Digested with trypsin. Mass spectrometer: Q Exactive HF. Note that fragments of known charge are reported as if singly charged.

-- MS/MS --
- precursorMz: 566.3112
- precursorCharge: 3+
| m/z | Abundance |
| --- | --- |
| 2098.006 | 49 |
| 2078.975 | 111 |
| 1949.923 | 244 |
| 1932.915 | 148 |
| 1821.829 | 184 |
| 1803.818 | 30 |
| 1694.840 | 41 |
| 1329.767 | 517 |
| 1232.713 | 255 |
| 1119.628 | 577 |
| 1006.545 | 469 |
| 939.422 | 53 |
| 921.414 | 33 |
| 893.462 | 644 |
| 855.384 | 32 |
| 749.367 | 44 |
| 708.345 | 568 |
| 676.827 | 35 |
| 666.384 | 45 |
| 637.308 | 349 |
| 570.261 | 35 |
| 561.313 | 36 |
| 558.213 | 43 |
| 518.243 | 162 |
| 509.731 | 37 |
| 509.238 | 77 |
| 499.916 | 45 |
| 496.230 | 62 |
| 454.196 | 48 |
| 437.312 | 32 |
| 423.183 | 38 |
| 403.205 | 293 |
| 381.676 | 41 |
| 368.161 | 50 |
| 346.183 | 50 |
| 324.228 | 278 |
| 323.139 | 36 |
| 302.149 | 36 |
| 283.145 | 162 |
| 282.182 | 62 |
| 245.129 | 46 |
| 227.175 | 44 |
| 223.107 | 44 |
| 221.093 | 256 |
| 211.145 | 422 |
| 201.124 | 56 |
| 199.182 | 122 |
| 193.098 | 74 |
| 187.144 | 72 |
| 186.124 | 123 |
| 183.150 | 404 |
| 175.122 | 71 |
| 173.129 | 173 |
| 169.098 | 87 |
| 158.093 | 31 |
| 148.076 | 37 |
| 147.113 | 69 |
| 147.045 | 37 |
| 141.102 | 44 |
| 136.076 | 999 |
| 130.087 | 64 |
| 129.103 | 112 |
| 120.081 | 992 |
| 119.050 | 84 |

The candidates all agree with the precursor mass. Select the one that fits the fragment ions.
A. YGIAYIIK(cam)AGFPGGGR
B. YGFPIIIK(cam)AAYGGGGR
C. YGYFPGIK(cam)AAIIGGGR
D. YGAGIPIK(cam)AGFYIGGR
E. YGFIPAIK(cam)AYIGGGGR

YGFPIIIK(cam)AAYGGGGR, option B. The matched b and y ions number 3 for A, 12 for B, 3 for C, 2 for D and 7 for E.

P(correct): 0.90
Marked peaks:
136.08 → Imm-Y
120.08 → Imm-F
893.46 → y9
1119.63 → y11
708.35 → y8
1329.77 → y13
1006.55 → y10
211.15 → int. PI
183.15 → int. PI-CO
637.31 → y7
403.21 → y5
324.23 → int. PII
221.09 → b2
1232.71 → y12
199.18 → int. II-CO
193.10 → a2
175.12 → y1
368.16 → b3
346.18 → y4
245.13 → int. FP
227.18 → int. II
302.15 → int. GFP
437.31 → int. PIII
158.09 → y1-NH3